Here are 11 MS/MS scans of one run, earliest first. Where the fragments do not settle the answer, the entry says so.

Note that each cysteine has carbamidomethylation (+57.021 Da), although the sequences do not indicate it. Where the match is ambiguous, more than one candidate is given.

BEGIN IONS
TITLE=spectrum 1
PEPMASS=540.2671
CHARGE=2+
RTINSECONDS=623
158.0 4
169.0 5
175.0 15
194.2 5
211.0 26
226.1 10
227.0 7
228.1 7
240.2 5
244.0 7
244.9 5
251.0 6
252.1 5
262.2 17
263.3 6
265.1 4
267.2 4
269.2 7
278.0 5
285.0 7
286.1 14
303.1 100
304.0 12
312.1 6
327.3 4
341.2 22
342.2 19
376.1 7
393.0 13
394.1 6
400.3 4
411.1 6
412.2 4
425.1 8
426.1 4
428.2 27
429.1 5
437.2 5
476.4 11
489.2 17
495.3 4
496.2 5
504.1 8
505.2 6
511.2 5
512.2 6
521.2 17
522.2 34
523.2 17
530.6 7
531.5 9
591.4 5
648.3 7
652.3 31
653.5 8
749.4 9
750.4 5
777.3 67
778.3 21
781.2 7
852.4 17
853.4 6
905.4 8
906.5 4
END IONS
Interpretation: ARAEYGEQR
ID confidence: confident
Also possible: none
Peak labels: {"303.1": "y2", "777.3": "b7", "652.3": "y5", "428.2": "b4", "211.0": "b2-17", "778.3": "b7+i", "489.2": "y4", "852.4": "y7", "175.0": "y1", "286.1": "y2-17", "749.4": "a7", "531.5": "precursor-18^2", "905.4": "b8", "653.5": "y5+i", "228.1": "b2", "781.2": "y6", "648.3": "b6", "853.4": "y7+i", "411.1": "b4-17", "429.1": "b4+i", "158.0": "y1-17", "906.5": "b8+i"}

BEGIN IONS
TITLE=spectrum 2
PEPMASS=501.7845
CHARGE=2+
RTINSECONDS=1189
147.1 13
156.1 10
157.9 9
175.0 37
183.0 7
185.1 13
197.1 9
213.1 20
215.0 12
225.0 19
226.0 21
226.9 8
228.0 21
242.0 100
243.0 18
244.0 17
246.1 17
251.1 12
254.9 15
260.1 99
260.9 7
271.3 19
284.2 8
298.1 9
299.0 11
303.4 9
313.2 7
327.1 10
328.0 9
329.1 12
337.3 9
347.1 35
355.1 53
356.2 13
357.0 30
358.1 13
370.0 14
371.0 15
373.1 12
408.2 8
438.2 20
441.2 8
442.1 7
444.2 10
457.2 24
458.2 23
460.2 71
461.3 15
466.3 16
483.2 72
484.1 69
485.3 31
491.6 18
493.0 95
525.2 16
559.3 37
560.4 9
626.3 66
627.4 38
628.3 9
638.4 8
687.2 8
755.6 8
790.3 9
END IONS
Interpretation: EADKVLATR
ID confidence: confident
Also possible: none
Peak labels: {"493.0": "precursor-18^2", "460.2": "y4", "175.0": "y1", "559.3": "y5", "347.1": "y3", "525.2": "b5-18", "461.3": "y4+i", "444.2": "b4", "560.4": "y5+i", "298.1": "b3-18", "638.4": "b6-18", "183.0": "b2-18"}

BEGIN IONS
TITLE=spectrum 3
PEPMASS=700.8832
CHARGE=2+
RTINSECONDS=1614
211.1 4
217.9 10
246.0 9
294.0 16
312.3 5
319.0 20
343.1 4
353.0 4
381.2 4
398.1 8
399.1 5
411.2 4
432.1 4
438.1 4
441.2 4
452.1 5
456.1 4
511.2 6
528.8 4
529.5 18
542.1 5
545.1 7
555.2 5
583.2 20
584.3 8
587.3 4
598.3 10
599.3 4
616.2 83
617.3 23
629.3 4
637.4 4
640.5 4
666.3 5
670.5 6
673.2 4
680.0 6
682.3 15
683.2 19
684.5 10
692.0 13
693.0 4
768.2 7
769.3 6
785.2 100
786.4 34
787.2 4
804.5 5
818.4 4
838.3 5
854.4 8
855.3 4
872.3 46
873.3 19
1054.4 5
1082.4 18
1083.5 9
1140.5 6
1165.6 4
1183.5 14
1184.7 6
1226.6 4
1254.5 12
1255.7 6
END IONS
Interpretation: RIQGQSDSPLTAK
ID confidence: confident
Also possible: none
Peak labels: {"785.2": "b7", "616.2": "y6", "872.3": "b8", "786.4": "b7+i", "617.3": "y6+i", "319.0": "y3", "583.2": "b5", "873.3": "b8+i", "1082.4": "b10", "1183.5": "b11", "692.0": "precursor-18^2", "1254.5": "b12", "598.3": "y6-18", "217.9": "y2", "1083.5": "b10+i", "398.1": "b3", "854.4": "b8-18", "584.3": "b5+i", "768.2": "b7-17", "1255.7": "b12+i", "1184.7": "b11+i", "511.2": "y5-18", "555.2": "a5", "432.1": "y4", "818.4": "y8", "438.1": "b4-17", "599.3": "y6-18+i", "381.2": "b3-17"}

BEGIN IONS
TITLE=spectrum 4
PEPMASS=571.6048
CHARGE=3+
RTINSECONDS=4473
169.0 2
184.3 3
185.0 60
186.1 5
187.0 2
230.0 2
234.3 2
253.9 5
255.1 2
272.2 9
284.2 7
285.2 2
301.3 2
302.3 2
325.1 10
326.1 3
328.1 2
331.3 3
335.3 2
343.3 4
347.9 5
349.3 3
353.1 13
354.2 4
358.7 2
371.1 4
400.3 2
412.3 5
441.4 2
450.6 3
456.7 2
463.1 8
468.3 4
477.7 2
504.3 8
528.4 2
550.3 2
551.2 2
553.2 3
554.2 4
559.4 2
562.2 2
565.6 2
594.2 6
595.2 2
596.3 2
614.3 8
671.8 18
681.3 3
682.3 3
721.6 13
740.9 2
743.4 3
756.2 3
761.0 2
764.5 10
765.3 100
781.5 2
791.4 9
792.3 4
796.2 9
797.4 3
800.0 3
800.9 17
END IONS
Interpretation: LASVDQFRDSMDNSK
ID confidence: confident
Also possible: none
Peak labels: {"765.3": "y13^2", "185.0": "b2", "671.8": "y11^2", "721.6": "y12^2", "353.1": "b4-18", "796.2": "y7", "791.4": "y14-18^2", "272.2": "b3", "614.3": "b6 or y10^2", "463.1": "y4", "594.2": "y5", "354.2": "b4-18+i", "371.1": "b4", "797.4": "y7+i", "681.3": "y6", "595.2": "y5+i", "550.3": "y9^2"}

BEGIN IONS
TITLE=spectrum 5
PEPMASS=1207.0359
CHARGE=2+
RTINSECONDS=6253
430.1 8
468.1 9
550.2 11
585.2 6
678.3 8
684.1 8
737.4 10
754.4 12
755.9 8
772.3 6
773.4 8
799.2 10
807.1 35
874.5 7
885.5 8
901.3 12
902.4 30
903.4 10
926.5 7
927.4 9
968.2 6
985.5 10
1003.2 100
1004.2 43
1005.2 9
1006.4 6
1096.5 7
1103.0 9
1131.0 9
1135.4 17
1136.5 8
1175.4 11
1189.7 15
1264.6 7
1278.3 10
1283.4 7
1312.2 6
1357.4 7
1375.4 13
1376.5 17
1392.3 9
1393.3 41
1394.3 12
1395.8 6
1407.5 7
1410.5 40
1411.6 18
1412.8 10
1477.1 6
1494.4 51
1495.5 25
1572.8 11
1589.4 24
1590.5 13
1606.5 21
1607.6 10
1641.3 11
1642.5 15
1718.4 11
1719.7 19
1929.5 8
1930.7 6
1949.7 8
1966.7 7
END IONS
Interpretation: QKLDTWFSEM[Oxidation]QPVEETQDGE
ID confidence: probable
Also possible: none
Peak labels: {"1003.2": "y9", "1494.4": "y13", "1004.2": "y9+i", "1393.3": "b11-17", "1410.5": "b11", "807.1": "y7", "902.4": "b7-17", "1495.5": "y13+i", "1589.4": "b13-17", "1606.5": "b13", "1411.6": "b11+i", "1135.4": "b9", "1590.5": "b13-17+i", "901.3": "b7-18", "754.4": "b12^2 or b6-18", "1394.3": "b11-17+i", "1641.3": "y14", "903.4": "b7-17+i", "1607.6": "b13+i", "1278.3": "y11", "1392.3": "b11-18", "468.1": "b4-17", "678.3": "y6", "1136.5": "b9+i", "430.1": "y4-18", "1264.6": "b10-18", "1407.5": "y12", "772.3": "b6"}

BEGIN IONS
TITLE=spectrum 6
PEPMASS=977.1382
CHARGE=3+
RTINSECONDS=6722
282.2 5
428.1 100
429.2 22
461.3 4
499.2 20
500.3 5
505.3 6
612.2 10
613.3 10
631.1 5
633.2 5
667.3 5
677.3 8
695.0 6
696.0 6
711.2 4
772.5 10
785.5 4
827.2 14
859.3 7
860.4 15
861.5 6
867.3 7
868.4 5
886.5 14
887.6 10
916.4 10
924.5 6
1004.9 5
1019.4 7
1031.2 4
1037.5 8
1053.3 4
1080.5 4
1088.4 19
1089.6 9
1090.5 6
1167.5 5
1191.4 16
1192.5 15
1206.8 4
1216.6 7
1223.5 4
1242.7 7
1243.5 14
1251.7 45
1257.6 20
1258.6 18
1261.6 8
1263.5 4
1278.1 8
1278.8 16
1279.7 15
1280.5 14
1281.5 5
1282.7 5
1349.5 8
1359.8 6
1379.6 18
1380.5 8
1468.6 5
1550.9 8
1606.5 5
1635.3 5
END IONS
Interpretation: IANAGIRSVMTFGISHHTDETGSDAWR
ID confidence: possible
Also possible: none
Peak labels: {"1251.7": "y22^2", "1257.6": "y11-17", "1258.6": "y11-17+i", "1261.6": "b12", "1019.4": "y9-17", "282.2": "b3-17", "461.3": "y8^2"}

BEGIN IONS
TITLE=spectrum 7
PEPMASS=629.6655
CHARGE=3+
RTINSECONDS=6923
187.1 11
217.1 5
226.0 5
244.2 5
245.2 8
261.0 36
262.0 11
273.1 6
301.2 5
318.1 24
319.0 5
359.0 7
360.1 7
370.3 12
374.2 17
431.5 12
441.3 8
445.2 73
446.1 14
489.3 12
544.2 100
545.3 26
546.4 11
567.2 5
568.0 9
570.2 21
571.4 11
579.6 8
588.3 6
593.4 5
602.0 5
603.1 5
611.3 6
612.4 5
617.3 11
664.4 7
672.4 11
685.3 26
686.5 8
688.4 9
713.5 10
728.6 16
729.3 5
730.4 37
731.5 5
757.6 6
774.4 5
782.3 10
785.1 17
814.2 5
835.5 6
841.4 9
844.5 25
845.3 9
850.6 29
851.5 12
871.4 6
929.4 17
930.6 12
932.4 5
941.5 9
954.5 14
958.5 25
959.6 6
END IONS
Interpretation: SVMIDASHLPFAQNISR as its M+1 isotope
ID confidence: probable
Also possible: none
Peak labels: {"850.6": "y15^2", "318.1": "b3", "785.1": "y14^2", "728.6": "y13^2", "954.5": "b9", "489.3": "y4", "617.3": "y5 or b6", "187.1": "b2", "841.4": "b8", "688.4": "y6", "835.5": "y7", "932.4": "y8", "244.2": "y2-18"}

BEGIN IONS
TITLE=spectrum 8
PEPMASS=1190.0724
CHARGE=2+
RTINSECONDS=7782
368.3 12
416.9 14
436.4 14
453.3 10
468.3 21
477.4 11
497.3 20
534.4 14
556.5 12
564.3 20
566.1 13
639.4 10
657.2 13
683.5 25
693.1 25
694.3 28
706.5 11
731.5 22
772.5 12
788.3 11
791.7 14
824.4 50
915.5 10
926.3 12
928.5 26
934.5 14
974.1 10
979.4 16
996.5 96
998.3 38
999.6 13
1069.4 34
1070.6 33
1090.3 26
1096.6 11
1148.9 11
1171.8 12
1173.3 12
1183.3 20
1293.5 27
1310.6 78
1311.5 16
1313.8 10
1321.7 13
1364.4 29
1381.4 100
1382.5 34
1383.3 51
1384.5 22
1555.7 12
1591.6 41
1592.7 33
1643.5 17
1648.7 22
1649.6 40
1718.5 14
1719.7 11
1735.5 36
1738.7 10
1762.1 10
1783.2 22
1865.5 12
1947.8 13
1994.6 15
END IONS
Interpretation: VAVVGAM[Oxidation]SGPIAQWGDMEFNGAR
ID confidence: confident
Also possible: none
Peak labels: {"1381.4": "y12", "996.5": "y9", "1310.6": "y11", "1383.3": "b14", "824.4": "y7", "1591.6": "y14", "998.3": "b11", "1735.5": "y16", "1069.4": "b12", "1382.5": "y12+i", "1592.7": "y14+i", "1364.4": "y12-17", "1293.5": "y11-17", "693.1": "y6", "1648.7": "y15", "731.5": "b8", "1384.5": "b14+i", "497.3": "b6", "564.3": "y5", "979.4": "y9-17", "1311.5": "y11+i", "416.9": "y4", "1555.7": "b16", "788.3": "b9"}

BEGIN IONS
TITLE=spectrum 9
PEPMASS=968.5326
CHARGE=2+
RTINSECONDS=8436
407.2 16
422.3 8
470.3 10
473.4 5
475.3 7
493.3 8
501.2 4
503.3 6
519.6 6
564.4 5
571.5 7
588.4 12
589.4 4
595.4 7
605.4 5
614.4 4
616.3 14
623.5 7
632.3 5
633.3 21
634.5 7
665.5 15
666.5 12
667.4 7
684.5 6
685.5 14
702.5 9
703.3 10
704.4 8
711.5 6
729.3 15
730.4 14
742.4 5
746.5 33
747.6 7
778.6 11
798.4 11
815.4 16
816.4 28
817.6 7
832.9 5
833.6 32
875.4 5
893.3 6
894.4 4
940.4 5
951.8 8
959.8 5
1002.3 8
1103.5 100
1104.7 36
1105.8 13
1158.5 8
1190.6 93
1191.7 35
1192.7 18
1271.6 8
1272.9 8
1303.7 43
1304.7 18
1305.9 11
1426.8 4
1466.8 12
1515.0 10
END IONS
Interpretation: LLNEYLSPLDITAAQFK
ID confidence: confident
Also possible: none
Peak labels: {"1103.5": "y10", "1190.6": "y11", "1303.7": "y12", "1104.7": "y10+i", "1191.7": "y11+i", "746.5": "b6", "833.6": "b7", "816.4": "b7-17", "633.3": "b5", "1304.7": "y12+i", "815.4": "b7-18", "729.3": "b6-17", "665.5": "y6", "616.3": "b5-17", "1466.8": "y13", "778.6": "y7", "798.4": "y14^2", "1515.0": "b14", "470.3": "b4", "422.3": "y3", "1271.6": "b11", "1158.5": "b10", "493.3": "y4", "817.6": "b7-17+i", "475.3": "y4-18", "747.6": "b6+i", "634.5": "b5+i", "893.3": "y8", "605.4": "a5", "875.4": "y8-18", "564.4": "y5", "1426.8": "b13-17", "894.4": "y8+i"}

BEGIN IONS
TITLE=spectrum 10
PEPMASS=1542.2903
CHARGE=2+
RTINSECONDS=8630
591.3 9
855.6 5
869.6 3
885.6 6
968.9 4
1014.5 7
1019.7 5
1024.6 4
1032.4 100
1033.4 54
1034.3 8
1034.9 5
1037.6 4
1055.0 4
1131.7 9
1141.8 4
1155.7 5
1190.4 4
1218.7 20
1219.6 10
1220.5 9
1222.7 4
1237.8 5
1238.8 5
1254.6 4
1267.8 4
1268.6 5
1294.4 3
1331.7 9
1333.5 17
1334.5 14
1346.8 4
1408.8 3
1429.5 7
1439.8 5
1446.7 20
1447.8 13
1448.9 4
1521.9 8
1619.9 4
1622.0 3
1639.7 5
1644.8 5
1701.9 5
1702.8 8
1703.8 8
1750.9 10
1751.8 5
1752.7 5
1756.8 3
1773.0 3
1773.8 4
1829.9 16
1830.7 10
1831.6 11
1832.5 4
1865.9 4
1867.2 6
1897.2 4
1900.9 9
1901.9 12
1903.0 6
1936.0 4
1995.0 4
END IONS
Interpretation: SALVENGIATVQAGAGVVLDSVPQSEADETR
ID confidence: probable
Also possible: none
Peak labels: {"1032.4": "y9", "1033.4": "y9+i", "1446.7": "y13", "1218.7": "y11", "1333.5": "y12", "1829.9": "y18", "1334.5": "y12+i", "1447.8": "y13+i", "1901.9": "y19+i", "1750.9": "b19", "1219.6": "y11+i", "1131.7": "y10", "1900.9": "y19", "591.3": "y5", "1521.9": "b17-17", "1014.5": "y9-18", "1439.8": "b16", "1751.8": "b19+i", "855.6": "b9", "1701.9": "y16", "1237.8": "b13-17", "1155.7": "a12", "1644.8": "y15", "1254.6": "b13", "1865.9": "b20", "1619.9": "b18-18", "1773.8": "y17+i", "1936.0": "b21-17", "1037.6": "b11-18", "1773.0": "y17"}

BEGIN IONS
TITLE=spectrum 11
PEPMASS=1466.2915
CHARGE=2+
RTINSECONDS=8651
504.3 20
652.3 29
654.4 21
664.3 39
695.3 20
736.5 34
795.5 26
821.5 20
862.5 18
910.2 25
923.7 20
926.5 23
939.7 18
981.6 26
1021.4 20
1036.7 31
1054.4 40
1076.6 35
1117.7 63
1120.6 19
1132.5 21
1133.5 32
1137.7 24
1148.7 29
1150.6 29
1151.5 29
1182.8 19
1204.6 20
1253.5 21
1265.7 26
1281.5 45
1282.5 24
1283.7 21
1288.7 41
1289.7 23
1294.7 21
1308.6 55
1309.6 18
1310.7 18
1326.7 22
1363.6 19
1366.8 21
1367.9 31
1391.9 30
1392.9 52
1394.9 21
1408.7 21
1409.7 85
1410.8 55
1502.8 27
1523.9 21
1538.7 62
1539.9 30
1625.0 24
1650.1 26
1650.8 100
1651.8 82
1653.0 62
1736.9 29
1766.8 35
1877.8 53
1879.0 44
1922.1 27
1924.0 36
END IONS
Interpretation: ITAAPVVDENGKLTGAINLQDFYQAGII
ID confidence: probable
Also possible: none
Peak labels: {"1650.8": "b17", "1409.7": "b14", "1651.8": "b17+i", "1308.6": "b13", "1410.8": "b14+i", "1281.5": "y11", "1054.4": "y9", "664.3": "y6", "1150.6": "y10-17", "652.3": "b7", "1736.9": "y16", "1282.5": "y11+i", "926.5": "y8", "1309.6": "b13+i"}

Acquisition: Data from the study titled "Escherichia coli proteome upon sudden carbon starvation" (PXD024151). Source organism: Escherichia coli. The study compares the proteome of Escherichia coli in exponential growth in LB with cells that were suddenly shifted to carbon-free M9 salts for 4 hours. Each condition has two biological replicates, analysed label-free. Conditions of this sample: material: cells. Digestion protease: trypsin. Setup: LTQ Orbitrap Elite, CID. Low-resolution MS/MS; allow 0.5 m/z on fragment masses.